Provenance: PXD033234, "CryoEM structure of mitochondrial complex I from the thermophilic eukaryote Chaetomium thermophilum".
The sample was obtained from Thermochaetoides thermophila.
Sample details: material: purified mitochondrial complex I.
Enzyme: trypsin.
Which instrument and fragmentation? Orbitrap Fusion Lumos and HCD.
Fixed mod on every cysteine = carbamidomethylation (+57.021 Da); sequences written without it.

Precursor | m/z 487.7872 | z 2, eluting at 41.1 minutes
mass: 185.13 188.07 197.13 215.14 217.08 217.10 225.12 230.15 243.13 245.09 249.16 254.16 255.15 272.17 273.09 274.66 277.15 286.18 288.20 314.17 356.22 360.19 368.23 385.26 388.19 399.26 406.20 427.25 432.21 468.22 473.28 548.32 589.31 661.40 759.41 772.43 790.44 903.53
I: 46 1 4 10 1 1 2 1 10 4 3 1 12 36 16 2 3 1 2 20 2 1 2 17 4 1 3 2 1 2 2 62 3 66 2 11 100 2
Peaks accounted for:
y2	272.17
y3	385.26
y4	548.32
y4^2+	274.66
y5	661.40
y6	790.44
y7	903.53
b2	185.13
b3	314.17
b4	427.25
y2-H2O	254.16
y2-NH3	255.15
y3-NH3	368.23
y6-H2O	772.43
a3	286.18
a4	399.26
LE-CO internal	215.14
LE-H2O internal	225.12
LE internal	243.13
LY-CO internal	249.16
LY internal	277.15
LEL internal	356.22
ELY-H2O internal	388.19
ELY internal	406.20
Top candidate: ALELYIPR
Confidence in the match: 0.99
Modifications: none
Chemical formula: C46H75N11O12
Mass error: +0.2 ppm
Intensity explained: 91%
Backbone bonds with an ion: 6 of 7
Protein: Uncharacterized protein (CTHT_0026990, G0S6V3)
Taxon: Chaetomium thermophilum
Neutral mass: 973.560 Da
Stretches of unproven order: P7-R8